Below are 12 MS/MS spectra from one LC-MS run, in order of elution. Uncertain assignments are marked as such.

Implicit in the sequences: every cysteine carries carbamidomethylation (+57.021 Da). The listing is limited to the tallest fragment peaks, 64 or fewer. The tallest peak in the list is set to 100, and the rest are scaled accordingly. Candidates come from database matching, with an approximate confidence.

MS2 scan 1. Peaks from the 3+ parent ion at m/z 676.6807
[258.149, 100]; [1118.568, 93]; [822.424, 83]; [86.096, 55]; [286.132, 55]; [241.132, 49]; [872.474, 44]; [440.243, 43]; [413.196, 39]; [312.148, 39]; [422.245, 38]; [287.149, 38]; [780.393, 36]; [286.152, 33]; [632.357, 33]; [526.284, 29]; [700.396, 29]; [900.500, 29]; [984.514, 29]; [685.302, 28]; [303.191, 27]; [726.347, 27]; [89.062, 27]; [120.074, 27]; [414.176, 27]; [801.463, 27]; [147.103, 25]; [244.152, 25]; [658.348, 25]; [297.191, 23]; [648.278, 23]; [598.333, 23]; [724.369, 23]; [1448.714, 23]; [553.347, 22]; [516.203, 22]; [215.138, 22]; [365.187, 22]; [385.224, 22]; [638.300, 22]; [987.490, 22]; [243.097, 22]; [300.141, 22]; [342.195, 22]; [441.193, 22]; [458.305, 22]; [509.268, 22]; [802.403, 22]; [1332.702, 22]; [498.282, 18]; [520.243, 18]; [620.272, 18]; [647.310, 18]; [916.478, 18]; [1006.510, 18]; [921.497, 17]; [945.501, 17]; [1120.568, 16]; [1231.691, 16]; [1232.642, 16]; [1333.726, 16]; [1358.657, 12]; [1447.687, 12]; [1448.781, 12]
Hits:
* WVVPVDTIMDATFIHGVK [90%]
Chemical formula: C95H146N22O25S | Neutral mass: 2027.020 Da
Fragment matches: 86.096 (Imm-L/I) | 286.152 (b2) | 342.195 (y6-NH3++) | 385.224 (b3) | 553.347 (y5) | 724.369 (y13++) | 801.463 (y7) | 822.424 (y15++) | 921.497 (y17++) | 1118.568 (y10) | 1332.702 (y12)

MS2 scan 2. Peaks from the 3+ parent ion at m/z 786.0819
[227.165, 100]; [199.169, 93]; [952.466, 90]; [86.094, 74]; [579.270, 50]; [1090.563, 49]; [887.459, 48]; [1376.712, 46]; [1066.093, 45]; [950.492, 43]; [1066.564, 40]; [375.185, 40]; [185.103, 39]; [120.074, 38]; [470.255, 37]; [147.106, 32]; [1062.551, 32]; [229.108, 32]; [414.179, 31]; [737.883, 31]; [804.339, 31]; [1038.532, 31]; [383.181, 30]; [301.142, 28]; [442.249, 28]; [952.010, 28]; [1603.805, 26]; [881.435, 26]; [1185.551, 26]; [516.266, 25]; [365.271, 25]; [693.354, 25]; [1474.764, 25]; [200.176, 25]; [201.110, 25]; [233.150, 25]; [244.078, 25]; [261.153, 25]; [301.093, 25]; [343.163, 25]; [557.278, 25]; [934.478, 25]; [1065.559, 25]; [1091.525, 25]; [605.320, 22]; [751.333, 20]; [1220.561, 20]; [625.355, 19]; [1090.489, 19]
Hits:
* LLIDQGIEVTALHFNIGFGGNK [90%]
Chemical formula: C108H170N28O31 | Neutral mass: 2355.224 Da
Fragment matches: 86.094 (Imm-L/I) | 261.153 (y2) | 737.883 (y14++) | 887.459 (y17++) | 1474.764 (y14) | 1603.805 (y15)

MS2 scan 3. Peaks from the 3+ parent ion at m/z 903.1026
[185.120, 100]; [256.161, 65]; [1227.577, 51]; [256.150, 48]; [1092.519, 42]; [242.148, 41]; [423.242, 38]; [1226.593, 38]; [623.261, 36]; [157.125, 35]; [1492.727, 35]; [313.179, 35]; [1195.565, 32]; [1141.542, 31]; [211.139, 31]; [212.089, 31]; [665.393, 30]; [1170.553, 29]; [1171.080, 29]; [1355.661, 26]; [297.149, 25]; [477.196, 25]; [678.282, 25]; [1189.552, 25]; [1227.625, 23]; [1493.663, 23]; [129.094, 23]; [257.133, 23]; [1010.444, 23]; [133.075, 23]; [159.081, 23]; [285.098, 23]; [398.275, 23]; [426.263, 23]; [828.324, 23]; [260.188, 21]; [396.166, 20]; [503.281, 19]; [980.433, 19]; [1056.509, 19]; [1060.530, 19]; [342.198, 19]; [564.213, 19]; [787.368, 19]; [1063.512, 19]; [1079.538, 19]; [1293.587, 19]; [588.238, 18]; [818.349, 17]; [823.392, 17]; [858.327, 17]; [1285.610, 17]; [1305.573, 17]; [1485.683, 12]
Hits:
* LAALGVVDSEIM[Oxidation]HEFNANDLEYLK [90%]
Chemical formula: C120H187N29O40S | Neutral mass: 2706.286 Da
Fragment matches: 256.161 (b3) | 398.275 (a5) | 426.263 (b5) | 665.393 (y5) | 1079.538 (y9) | 1141.542 (y19++) | 1226.593 (y10) | 1355.661 (y11) | 1492.727 (y12)

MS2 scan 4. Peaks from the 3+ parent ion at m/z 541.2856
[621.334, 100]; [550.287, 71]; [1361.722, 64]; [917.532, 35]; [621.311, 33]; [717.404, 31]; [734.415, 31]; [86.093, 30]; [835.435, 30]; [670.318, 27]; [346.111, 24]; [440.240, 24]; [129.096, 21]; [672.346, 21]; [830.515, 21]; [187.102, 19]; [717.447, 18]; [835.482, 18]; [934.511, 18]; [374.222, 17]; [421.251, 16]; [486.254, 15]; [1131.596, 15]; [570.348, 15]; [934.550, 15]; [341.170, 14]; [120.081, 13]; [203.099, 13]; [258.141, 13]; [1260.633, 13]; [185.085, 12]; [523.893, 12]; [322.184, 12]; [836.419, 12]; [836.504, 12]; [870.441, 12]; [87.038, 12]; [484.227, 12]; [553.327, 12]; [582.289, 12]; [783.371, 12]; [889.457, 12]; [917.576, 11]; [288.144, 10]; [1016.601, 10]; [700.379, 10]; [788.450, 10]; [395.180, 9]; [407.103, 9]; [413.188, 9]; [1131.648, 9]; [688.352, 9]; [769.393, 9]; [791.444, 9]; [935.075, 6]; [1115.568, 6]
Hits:
* ETSLASVVTIAEVFR [90%]
Chemical formula: C72H120N18O24 | Neutral mass: 1620.835 Da
Fragment matches: 120.081 (Imm-F) | 203.099 (a2) | 322.184 (y2) | 421.251 (y3) | 621.334 (y5) | 688.352 (b7) | 717.404 (y6-NH3) | 734.415 (y6) | 835.482 (y7) | 870.441 (b9-H2O) | 934.550 (y8)

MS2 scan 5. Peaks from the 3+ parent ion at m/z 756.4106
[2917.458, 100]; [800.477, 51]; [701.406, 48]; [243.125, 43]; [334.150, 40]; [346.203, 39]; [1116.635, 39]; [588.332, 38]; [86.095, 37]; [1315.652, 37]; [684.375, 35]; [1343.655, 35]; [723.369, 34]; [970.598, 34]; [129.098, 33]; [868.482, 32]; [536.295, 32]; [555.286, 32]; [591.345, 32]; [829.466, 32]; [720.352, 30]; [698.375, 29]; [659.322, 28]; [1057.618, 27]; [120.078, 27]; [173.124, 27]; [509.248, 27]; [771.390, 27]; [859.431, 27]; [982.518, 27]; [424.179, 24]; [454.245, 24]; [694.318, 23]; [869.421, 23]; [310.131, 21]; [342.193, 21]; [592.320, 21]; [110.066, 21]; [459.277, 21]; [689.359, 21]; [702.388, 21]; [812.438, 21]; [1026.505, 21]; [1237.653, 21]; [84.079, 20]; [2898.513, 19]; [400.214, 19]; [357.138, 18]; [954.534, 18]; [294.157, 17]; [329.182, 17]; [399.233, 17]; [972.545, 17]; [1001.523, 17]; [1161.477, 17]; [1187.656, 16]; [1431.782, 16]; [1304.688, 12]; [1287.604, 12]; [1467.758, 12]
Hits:
* SIETPNLLGGVESGLVLEIQAK [90%]
Chemical formula: C100H171N25O34 | Neutral mass: 2266.210 Da
Fragment matches: 86.095 (Imm-L/I) | 173.124 (a2) | 329.182 (y3-NH3) | 346.203 (y3) | 588.332 (y5) | 684.375 (y6-NH3) | 701.406 (y6) | 800.477 (y7) | 868.482 (b8) | 970.598 (y9) | 982.518 (b10) | 1057.618 (y10) | 1467.758 (b15)

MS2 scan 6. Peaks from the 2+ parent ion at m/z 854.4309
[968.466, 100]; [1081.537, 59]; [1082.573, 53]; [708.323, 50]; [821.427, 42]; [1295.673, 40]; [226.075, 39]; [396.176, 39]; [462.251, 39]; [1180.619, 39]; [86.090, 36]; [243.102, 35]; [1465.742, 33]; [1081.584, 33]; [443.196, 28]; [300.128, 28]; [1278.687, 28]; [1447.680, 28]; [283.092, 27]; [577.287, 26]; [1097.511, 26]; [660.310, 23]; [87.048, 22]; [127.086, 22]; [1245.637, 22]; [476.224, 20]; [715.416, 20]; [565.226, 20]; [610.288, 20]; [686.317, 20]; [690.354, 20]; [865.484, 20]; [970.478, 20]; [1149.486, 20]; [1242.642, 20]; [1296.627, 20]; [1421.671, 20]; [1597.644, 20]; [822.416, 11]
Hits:
* NQGLDVLFIMDSVTR [99%]
Chemical formula: C74H122N20O24S | Neutral mass: 1706.847 Da
Fragment matches: 243.102 (b2) | 300.128 (b3) | 476.224 (y8-NH3++) | 577.287 (y5) | 610.288 (b6-NH3) | 708.323 (y6) | 821.427 (y7) | 968.466 (y8) | 1081.584 (y9) | 1180.619 (y10) | 1295.673 (y11) | 1465.742 (y13)

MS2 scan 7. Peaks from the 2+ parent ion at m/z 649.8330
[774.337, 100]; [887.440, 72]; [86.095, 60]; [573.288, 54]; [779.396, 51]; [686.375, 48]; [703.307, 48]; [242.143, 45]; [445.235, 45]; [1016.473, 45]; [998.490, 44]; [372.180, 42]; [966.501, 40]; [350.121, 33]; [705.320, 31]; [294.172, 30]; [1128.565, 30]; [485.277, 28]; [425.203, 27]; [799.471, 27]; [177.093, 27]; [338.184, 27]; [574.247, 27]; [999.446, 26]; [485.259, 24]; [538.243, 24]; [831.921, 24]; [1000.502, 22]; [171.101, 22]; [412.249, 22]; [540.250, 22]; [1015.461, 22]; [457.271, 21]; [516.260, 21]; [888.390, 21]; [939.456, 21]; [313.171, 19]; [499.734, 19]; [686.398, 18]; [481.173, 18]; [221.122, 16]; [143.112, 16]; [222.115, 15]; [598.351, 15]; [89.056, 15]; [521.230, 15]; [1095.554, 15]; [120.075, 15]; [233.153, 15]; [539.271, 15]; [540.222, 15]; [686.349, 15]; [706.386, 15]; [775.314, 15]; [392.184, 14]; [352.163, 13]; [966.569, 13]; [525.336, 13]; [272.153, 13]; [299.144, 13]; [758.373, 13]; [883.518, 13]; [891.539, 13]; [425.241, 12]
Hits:
* GIIQIAYDMFK [98%]
Chemical formula: C61H95N13O16S | Neutral mass: 1297.651 Da
Fragment matches: 86.095 (Imm-L/I) | 352.163 (y5++) | 412.249 (b4) | 481.173 (internal-AYDM) | 499.734 (y8-NH3++) | 525.336 (b5) | 540.250 (y4) | 703.307 (y5) | 774.337 (y6) | 887.440 (y7) | 1128.565 (y9)

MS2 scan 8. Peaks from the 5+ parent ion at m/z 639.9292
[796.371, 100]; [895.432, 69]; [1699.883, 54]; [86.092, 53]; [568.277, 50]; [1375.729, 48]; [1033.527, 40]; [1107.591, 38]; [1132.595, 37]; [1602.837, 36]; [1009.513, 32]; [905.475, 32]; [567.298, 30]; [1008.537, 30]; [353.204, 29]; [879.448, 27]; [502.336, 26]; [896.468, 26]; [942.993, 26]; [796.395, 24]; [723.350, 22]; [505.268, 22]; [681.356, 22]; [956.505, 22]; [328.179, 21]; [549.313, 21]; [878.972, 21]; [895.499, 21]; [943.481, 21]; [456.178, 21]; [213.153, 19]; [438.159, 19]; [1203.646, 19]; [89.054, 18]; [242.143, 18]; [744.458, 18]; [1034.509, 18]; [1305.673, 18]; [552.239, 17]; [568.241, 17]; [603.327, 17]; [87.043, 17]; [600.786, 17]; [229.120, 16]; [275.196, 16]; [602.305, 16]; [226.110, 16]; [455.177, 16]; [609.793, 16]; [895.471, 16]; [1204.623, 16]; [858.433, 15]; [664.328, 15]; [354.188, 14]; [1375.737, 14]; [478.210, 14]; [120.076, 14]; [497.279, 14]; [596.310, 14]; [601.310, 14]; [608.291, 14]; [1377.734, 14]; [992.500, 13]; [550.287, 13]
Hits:
* [Acetyl]-MDQEILDVLIVGAGPGGIATAVECEIAGVKK [90%]
Chemical formula: C139H235N35O46S2 | Neutral mass: 3194.610 Da
Fragment matches: 502.336 (y5) | 567.298 (y17+++) | 744.458 (y7) | 878.972 (y18++) | 905.475 (y19-H2O++) | 942.993 (y20++) | 1033.527 (y9) | 1132.595 (y10) | 1203.646 (y11) | 1375.729 (y13) | 1602.837 (y16) | 1699.883 (y17)

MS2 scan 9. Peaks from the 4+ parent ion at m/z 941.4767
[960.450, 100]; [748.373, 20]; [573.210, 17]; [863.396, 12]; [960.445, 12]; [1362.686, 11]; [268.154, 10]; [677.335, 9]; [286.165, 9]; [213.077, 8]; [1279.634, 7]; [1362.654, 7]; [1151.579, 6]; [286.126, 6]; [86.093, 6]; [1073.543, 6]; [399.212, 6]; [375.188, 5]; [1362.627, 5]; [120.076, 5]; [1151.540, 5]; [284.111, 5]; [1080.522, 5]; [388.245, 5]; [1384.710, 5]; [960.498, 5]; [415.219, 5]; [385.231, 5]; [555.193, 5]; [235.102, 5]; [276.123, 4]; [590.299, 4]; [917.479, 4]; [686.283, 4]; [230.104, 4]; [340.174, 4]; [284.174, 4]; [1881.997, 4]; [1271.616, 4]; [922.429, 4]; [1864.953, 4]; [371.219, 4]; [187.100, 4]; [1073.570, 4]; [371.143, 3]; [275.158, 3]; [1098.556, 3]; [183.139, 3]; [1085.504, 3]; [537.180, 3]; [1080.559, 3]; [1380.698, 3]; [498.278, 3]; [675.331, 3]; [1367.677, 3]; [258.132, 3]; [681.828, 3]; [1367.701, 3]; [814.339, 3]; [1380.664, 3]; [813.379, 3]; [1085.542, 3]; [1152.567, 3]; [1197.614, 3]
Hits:
* VSVVFQSFGFVPIETPHLEYAQTLLPDASSDIQK [55%]
* other [45%]
Neutral mass: 3761.878 Da
Fragment matches: 86.093 (Imm-L/I) | 371.219 (y3-NH3) | 388.245 (y3) | 573.210 (internal-PDASSD) | 590.299 (y5) | 677.335 (y6) | 748.373 (y7) | 863.396 (y8) | 960.450 (y9) | 1073.543 (y10) | 1080.522 (b10-H2O) | 1098.556 (b10) | 1197.614 (b11)

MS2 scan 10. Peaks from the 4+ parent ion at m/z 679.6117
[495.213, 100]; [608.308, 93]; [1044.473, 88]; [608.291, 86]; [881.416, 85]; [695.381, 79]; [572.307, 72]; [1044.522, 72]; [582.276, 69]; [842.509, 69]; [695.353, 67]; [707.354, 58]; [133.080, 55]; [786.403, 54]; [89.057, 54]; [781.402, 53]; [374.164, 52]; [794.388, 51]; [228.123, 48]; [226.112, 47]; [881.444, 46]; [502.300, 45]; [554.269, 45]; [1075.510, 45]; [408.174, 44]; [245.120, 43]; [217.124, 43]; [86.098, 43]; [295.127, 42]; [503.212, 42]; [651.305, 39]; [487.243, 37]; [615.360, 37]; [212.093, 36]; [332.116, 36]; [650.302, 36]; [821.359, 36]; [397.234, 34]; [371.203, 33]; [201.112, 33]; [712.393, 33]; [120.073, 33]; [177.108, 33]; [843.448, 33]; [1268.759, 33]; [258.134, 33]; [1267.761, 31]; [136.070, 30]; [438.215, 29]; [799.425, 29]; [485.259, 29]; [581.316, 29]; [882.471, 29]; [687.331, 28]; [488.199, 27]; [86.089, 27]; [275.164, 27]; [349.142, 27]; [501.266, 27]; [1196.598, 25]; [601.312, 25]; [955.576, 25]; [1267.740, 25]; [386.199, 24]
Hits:
* QVSSVALNPFELYPQSLINLNIQK [90%]
Chemical formula: C124H199N31O37 | Neutral mass: 2714.418 Da
Fragment matches: 86.098 (Imm-L/I) | 501.266 (b5) | 502.300 (y4) | 572.307 (b6) | 712.393 (y6-NH3) | 799.425 (b8) | 842.509 (y7) | 955.576 (y8) | 1267.740 (y11)

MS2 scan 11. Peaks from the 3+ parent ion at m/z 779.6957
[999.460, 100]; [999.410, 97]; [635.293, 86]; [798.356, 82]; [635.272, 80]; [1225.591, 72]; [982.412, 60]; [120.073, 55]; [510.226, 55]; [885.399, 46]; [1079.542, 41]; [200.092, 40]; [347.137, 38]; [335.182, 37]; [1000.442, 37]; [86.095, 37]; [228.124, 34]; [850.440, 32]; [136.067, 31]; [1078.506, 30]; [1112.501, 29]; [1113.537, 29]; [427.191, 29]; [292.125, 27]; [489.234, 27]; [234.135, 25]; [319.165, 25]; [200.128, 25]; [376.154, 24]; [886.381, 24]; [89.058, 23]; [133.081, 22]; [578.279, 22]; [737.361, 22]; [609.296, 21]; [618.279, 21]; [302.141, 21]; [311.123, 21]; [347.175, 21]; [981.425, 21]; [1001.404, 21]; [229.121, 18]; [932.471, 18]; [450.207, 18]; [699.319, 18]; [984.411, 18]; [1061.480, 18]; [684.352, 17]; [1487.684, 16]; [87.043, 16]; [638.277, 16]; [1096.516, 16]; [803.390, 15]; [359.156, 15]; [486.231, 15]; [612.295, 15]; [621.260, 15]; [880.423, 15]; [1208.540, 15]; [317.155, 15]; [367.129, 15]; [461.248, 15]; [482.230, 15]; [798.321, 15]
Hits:
* GAAFYQVINNFINSYGQDTSK [90%]
Chemical formula: C105H153N27O34 | Neutral mass: 2336.065 Da
Fragment matches: 86.095 (Imm-L/I) | 347.175 (b4) | 510.226 (b5) | 578.279 (y5) | 618.279 (y6-NH3) | 621.260 (b6-NH3) | 635.293 (y6) | 638.277 (b6) | 737.361 (b7) | 798.356 (y7) | 850.440 (b8) | 885.399 (y8) | 981.425 (y9-H2O) | 982.412 (y9-NH3) | 1061.480 (b10-NH3) | 1078.506 (b10) | 1096.516 (y19-NH3++) | 1112.501 (y10) | 1225.591 (b11) | 1487.684 (y13)

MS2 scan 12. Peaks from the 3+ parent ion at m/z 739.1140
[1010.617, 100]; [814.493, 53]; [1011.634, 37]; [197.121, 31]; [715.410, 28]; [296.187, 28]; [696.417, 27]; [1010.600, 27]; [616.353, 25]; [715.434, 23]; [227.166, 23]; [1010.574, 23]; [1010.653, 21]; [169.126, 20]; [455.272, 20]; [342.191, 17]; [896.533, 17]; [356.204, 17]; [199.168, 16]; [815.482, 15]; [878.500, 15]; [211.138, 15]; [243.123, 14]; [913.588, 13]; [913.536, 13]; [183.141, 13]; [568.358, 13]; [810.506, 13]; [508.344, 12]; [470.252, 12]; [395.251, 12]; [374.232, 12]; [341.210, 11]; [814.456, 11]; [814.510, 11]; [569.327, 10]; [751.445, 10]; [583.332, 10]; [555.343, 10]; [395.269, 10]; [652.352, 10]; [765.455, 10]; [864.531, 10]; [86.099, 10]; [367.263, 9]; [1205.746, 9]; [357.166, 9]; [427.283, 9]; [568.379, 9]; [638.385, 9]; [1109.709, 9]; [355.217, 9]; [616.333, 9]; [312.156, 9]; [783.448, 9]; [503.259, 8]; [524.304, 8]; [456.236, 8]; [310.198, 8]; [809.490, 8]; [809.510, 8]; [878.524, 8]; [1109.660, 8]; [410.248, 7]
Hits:
* IIEVLQISPIVPVVVIENIK [90%]
Chemical formula: C105H183N23O28 | Neutral mass: 2214.320 Da
Fragment matches: 86.099 (Imm-L/I) | 508.344 (internal-PVVVI) | 555.343 (y10++) | 568.379 (b5) | 696.417 (b6) | 715.434 (y6) | 809.510 (b7) | 814.510 (y7) | 878.524 (b8-H2O) | 896.533 (b8) | 913.588 (y8) | 1010.617 (y9) | 1109.709 (y10) | 1205.746 (b11)

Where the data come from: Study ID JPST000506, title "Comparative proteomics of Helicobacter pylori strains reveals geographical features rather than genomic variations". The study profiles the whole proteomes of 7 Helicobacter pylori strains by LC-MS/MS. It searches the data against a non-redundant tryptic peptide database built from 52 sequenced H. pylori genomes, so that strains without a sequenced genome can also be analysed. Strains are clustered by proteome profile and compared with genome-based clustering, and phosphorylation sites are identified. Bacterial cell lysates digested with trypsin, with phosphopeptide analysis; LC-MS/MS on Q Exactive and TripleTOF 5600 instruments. Recorded for this sample: organism: Helicobacter pylori. The digesting enzyme was trypsin.